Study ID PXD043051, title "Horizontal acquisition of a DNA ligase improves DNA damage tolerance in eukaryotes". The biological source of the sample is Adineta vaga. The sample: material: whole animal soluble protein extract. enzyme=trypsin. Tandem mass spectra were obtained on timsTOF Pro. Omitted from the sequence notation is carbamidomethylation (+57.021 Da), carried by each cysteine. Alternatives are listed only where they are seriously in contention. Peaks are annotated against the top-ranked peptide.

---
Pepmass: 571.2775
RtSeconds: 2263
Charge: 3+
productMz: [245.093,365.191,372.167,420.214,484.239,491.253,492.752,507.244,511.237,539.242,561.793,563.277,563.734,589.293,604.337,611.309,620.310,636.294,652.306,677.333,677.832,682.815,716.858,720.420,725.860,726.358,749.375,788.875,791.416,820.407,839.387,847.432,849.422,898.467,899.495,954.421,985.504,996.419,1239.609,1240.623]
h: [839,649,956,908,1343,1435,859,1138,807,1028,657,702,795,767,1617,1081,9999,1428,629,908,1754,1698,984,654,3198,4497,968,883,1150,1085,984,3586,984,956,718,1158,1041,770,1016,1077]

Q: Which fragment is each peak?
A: y(12)²⁺ 620.310; b(14)²⁺ 13C 726.358; y(8) 847.432; b(14)²⁺ 725.860; y(6) 604.337; y(5) 491.253; int(PGTHGW) 636.294; y(9)-NH3²⁺ 484.239; y(12)-H2O²⁺ 611.309; y(12) 13C 1240.623; y(12) 1239.609; y(14)-H2O²⁺ 716.858; y(4) 420.214; y(13)²⁺ 677.333; y(9)²⁺ 492.752; b(2)-NH3 245.093; y(11)-NH3²⁺ 563.277

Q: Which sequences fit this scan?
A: {"FNPNPGTHGWIASADK": "99%"}

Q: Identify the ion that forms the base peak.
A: The m/z 620.310 peak is y(12)²⁺, meaning the last 12 residues (PGTHGWIASADK), charge 2+.

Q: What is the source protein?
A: C2H2-type domain-containing protein (XAT740_LOCUS1943, A0A813RDD0, Adineta ricciae), residues 1150 to 1165; it is shared, with other genes numbering 13.

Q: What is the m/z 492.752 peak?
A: m/z 492.752, ion y(9)²⁺, the last 9 residues (HGWIASADK), charge 2+.